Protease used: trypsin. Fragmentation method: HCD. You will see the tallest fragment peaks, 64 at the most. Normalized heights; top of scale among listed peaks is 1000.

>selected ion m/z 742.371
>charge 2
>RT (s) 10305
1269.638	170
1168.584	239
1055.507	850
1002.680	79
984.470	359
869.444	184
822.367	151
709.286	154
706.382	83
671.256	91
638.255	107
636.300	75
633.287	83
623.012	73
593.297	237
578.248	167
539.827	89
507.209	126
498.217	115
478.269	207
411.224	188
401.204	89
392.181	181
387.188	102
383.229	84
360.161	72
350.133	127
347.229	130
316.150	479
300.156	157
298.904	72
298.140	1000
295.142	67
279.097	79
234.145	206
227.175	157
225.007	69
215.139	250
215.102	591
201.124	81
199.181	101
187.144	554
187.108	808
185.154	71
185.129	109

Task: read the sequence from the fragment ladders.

Converting the precursor at m/z 742.371 (2+) to neutral mass gives 1482.727 Da.

y ions, from the C-terminus, starting at water plus a proton (19.018):
y2 234.145: +215.127 = tentatively K + S, order unknown
y3 347.229: +113.084 = L/I
y4 478.269: +131.040 = M
y5 593.297: +115.028 = D
y6 706.382: +113.085 = L/I
y7 869.444: +163.062 = Y
y8 984.470: +115.026 = D
y9 1055.507: +71.037 = A
y10 1168.584: +113.077 = L/I
y11 1269.638: +101.054 = T
Step from the final y ion to the whole peptide (MH+): 214.10 = tentatively D + V, order unknown

b ladder from the N-terminus, baseline proton = 1.007:
b2 215.102: +214.095 = tentatively D + V, order unknown
b3 316.150: +101.048 = T

Result: {214.095}TLADYLDML{215.127}, incomplete where a mass is shown. Mass does not tell L from I, so L stands for either.

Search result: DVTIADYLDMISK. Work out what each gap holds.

DV accounts for the 214.095 gap (calc. 214.095).
SK accounts for the 215.127 gap (calc. 215.127).
The peptide's calculated mass is 1482.728 Da.

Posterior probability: 99%
Interpreted peaks: 185.129 is int IA, 187.108 is a2+, 187.144 is int TI-CO, 201.124 is int VT, 215.102 is b2+, 215.139 is int TI, 234.145 is y2+, 279.097 is int DY, 298.140 is b3-H2O+, 300.156 is int IAD, 316.150 is b3+, 347.229 is y3+, 350.133 is int ADY, 360.161 is int LDM, 392.181 is int DYL, 401.204 is int TIAD, 411.224 is b4-H2O+, 478.269 is y4+, 507.209 is int DYLD, 593.297 is y5+, 706.382 is y6+, 869.444 is y7+, 984.470 is y8+, 1055.507 is y9+, 1168.584 is y10+, 1269.638 is y11+